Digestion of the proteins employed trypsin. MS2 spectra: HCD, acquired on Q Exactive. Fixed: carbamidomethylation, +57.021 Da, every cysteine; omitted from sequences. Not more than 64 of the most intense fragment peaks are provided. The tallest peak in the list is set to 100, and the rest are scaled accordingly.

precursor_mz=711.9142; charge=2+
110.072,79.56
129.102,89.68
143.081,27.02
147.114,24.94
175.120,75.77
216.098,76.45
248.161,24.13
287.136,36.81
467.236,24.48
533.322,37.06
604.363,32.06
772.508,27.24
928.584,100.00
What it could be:
- SQAAHGVSIVAVKR	probable
Monoisotopic mass: 1421.8103 Da; Error: +2.5 ppm; Explained intensity: 79%; Backbone bonds with an ion: 6 of 13; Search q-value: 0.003; Precursor neutral mass: 1421.814 Da
Labelled peaks:
928.584 → y9
110.072 → imm(H)
216.098 → b2
175.120 → y1
533.322 → y10^2+
287.136 → b3
604.363 → y12^2+
772.508 → y7
143.081 → AA internal
467.236 → b10-NH3^2+